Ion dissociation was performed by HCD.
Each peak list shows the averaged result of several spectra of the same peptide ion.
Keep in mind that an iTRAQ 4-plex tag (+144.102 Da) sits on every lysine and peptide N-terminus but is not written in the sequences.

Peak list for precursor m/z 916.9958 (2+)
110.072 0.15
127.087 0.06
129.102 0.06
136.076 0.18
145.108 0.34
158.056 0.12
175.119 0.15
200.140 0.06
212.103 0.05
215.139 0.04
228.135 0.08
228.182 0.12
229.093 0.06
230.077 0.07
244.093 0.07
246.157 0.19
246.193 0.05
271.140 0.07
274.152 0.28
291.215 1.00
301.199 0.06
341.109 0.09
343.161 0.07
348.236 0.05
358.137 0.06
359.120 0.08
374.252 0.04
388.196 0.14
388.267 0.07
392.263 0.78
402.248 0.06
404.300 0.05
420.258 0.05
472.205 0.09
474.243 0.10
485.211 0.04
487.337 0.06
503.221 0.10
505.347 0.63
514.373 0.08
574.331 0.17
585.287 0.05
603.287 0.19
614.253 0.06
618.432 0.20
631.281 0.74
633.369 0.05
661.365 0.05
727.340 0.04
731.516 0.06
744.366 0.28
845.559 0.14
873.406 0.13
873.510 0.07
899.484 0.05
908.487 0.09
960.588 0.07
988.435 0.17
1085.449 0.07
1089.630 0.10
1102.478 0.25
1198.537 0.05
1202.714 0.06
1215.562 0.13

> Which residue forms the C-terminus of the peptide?
Lysine, symbol K.

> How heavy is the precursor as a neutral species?
Computed: 1831.977 Da. Method: (m/z − 1.00728) × 2.

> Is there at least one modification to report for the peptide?
Negative.

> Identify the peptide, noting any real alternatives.
ENNEIEDNLILTK
How sure: confident

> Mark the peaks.
145.11  tag ion
200.14  int(NL-CO)
215.14  int(LT)
228.14  int(NL)
229.09  int(NN)
230.08  int(DN)
244.09  int(NE)
246.16  a1
274.15  b1
291.22  y1
341.11  int(EDN-H2O)
343.16  int(DNL)
358.14  int(NNE)
359.12  int(EDN)
374.25  y2-H2O
388.20  b2
392.26  y2
472.21  int(IEDN)
474.24  a3
485.21  b3-NH3
487.34  y3-H2O
505.35  y3
603.29  a4
614.25  b4-NH3
618.43  y4
631.28  b4
727.34  b5-NH3
731.52  y5
744.37  b5
845.56  y6
873.41  b6
908.49  parent-NH3²⁺
960.59  y7
988.44  b7
1085.45  b8-NH3
1089.63  y8
1102.48  b8
1198.54  b9-NH3
1202.71  y9
1215.56  b9

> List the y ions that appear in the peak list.
y1, y2, y3, y4, y5, y6, y7, y8 and y9.

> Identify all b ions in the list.
b1, b2, b4, b5, b6, b7, b8 and b9.

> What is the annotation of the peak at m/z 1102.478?
Ion b8 is the peak at m/z 1102.478: the first 8 residues (ENNEIEDN), charge 1+.